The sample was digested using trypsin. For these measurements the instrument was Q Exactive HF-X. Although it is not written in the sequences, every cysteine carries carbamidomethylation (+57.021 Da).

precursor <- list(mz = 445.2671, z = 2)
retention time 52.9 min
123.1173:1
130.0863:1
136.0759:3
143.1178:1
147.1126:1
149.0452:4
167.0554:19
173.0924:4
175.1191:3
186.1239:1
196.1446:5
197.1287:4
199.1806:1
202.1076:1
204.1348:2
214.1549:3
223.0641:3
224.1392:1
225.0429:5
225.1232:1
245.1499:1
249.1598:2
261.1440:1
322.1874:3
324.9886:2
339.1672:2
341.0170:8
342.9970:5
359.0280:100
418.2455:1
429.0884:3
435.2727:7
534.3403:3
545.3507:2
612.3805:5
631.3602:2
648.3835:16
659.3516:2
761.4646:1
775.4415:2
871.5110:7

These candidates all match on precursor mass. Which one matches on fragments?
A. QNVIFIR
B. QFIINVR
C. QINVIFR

C fits best.

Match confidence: secure
Annotated peaks: 175.1191 = y1; 214.1549 = a2; 224.1392 = b2-H2O; 225.1232 = b2-NH3; 322.1874 = y2; 339.1672 = b3-NH3; 418.2455 = y3-NH3; 435.2727 = y3; 534.3403 = y4; 631.3602 = y5-NH3; 648.3835 = y5; 761.4646 = y6